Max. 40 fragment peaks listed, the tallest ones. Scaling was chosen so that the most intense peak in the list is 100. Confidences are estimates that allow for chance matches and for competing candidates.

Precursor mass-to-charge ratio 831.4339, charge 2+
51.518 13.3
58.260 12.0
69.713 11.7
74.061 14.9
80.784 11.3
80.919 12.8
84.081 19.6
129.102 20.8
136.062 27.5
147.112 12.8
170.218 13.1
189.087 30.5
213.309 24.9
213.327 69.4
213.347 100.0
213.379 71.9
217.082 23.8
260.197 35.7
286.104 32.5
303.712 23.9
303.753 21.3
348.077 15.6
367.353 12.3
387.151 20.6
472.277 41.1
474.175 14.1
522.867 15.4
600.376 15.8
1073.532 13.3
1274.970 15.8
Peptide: DTSTSTTPTVAKPDLK
Reliability: very likely
Mods: none; Monoisotopic mass: 1660.8519 Da; Precursor mass error: +0.8 ppm; Matched intensity: 35%; Bond coverage: 5 of 15; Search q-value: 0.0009
Explained peaks:
ion	m/z
imm. T	74.061
imm. K-NH3	84.081
y1-H2O	129.102
y1	147.112
a2	189.087
b2	217.082
y2	260.197
b3-H2O	286.104
b4-H2O	387.151
y4	472.277
y5	600.376

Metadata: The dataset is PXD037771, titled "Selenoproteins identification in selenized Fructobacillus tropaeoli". Organism(s): Fructobacillus tropaeoli. Protease used: trypsin. Instrument: Q Exactive HF, HCD.